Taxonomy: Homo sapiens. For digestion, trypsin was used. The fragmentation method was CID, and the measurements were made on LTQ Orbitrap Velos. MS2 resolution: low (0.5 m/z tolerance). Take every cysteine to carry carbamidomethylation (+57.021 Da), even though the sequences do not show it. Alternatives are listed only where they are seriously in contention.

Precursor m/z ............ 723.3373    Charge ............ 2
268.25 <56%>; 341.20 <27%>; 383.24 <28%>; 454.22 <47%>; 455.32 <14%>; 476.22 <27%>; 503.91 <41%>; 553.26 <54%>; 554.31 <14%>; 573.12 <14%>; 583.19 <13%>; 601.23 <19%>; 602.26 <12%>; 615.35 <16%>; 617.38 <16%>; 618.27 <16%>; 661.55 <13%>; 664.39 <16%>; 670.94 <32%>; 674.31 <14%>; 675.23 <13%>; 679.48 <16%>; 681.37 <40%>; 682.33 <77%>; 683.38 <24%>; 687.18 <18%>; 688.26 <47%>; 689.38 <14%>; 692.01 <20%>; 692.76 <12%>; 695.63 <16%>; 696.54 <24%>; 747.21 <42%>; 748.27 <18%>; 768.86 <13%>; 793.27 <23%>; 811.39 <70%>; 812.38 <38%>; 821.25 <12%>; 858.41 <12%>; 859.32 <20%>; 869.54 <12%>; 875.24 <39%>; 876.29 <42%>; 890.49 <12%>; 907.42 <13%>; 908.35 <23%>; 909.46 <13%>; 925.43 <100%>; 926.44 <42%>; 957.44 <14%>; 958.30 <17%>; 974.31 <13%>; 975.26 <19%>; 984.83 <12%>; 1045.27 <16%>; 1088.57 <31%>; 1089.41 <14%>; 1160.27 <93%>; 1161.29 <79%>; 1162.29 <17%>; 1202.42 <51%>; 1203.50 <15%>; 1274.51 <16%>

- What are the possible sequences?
  QDNYNEEVADLK(+8.01)
Assignment confidence: high

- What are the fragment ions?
  268.25 [y2] | 383.24 [y3] | 454.22 [y4] | 553.26 [y5] | 682.33 [y6] | 811.39 [y7] | 925.43 [y8] | 1088.57 [y9] | 1202.42 [y10] | 664.39 [y6-H2O] | 907.42 [y8-H2O] | 747.21 [b6-NH3] | 875.24 [b7-H2O] | 876.29 [b7-NH3] | 974.31 [b8-H2O] | 975.26 [b8-NH3] | 1274.51 [b11-NH3] | 455.32 [y4 isotope] | 554.31 [y5 isotope] | 683.38 [y6 isotope] | 748.27 [b6-NH3 isotope] | 812.38 [y7 isotope] | 926.44 [y8 isotope] | 1089.41 [y9 isotope] | 1203.50 [y10 isotope]

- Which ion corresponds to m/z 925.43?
  The signal at m/z 925.43 corresponds to y8, namely the last 8 residues (NEEVADLK), charge 1+.

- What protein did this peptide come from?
  Activating signal cointegrator 1 complex subunit 3 (ASCC3, Q8N3C0), residues 19 to 30.

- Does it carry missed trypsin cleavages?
  It has none.

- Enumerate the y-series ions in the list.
  y2, y3, y4, y5, y6, y7, y8, y9 and y10.